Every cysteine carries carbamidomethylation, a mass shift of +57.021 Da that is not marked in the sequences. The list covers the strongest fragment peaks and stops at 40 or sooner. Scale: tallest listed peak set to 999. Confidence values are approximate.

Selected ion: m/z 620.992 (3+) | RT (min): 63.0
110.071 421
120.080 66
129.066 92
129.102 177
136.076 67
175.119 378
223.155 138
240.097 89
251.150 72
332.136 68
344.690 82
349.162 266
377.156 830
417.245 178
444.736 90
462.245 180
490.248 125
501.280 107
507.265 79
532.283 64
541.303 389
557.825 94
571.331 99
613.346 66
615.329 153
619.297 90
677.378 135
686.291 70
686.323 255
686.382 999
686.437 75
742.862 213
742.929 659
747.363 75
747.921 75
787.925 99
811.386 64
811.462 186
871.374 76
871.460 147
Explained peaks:
175.119: y1
417.245: y3
532.283: y4
344.690: y5^2+
444.736: y7^2+
501.280: y8^2+
557.825: y9^2+
686.382: y11^2+
240.097: b2
377.156: b3
490.248: b4
619.297: b5
613.346: y10-NH3^2+
349.162: a3
462.245: a4
615.329: precursor-NH3^3+
110.071: imm. H
Best hit: (pyro)-QQHIEQLLAERDLER
P(correct): 99%
Monoisotopic mass: 1859.9490 Da
Bonds covered: 11 of 14
Stretches of unproven order: Q1-Q2, A9-E10, L13-E14

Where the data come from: The biological material was derived from Homo sapiens. The sample: clinical group: histologically normal; time: adult; material: frontal cortex; extract: basic reversed-phase peptide fractionation; method: basic reversed-phase fractionation, LTQ Orbitrap Elite; fraction: 21. The proteins underwent trypsin digestion. Fragmentation was carried out by HCD.